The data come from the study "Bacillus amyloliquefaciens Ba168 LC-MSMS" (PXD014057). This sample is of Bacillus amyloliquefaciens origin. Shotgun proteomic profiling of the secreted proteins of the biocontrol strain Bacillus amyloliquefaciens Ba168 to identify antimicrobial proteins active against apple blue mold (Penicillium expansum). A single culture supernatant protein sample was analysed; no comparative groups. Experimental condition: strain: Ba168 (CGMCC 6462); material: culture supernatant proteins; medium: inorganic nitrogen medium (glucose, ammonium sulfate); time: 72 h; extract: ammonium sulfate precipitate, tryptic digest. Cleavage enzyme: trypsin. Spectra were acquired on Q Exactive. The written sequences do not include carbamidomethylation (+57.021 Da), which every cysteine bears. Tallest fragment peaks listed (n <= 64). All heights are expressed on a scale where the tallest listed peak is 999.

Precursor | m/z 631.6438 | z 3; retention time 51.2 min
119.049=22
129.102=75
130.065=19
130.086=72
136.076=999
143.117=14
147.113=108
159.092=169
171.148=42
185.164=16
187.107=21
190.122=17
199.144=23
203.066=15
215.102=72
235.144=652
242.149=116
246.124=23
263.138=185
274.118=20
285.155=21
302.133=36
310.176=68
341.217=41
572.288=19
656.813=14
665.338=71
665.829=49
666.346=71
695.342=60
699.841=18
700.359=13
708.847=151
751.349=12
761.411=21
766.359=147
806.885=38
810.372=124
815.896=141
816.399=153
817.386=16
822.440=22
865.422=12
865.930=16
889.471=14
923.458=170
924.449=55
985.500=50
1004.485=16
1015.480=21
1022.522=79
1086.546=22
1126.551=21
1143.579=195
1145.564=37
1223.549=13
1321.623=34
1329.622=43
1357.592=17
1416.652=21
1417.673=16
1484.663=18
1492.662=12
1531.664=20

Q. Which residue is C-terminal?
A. K = lysine.

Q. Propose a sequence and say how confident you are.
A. YVVDSWGTYRPTGTYK (very high, 99%)

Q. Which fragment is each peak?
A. 129.102 (y1-H2O), 130.086 (y1-NH3), 136.076 (Y immonium), 147.113 (y1), 159.092 (W immonium), 171.148 (internal VV-CO), 187.107 (internal VD-CO), 199.144 (internal VV), 203.066 (internal DS), 215.102 (internal VD), 235.144 (a2), 246.124 (internal SW-CO), 263.138 (b2), 274.118 (internal SW), 285.155 (y5++), 302.133 (internal VDS), 310.176 (y2), 572.288 (y10++), 656.813 (y11-NH3++), 665.338 (y11++), 666.346 (y6), 699.841 (y12-H2O++), 708.847 (y12++), 766.359 (y13++), 806.885 (y14-H2O++), 815.896 (y14++), 816.399 (y14++ M+1), 822.440 (y7), 865.422 (y15++), 865.930 (y15++ M+1), 985.500 (y8), 1086.546 (y9), 1126.551 (y10-NH3), 1143.579 (y10)

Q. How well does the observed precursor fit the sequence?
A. Calc. m/z 631.6441, error -0.5 ppm.

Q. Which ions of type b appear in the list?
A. b2.

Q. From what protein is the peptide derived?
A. Endo-1,4-beta-xylanase (xya, B5M6I0), residues 108 to 123; number of other genes with the same peptide: 3.

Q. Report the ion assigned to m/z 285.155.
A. m/z 285.155 is assigned as y5++, that is, the last 5 residues (TGTYK), charge 2+.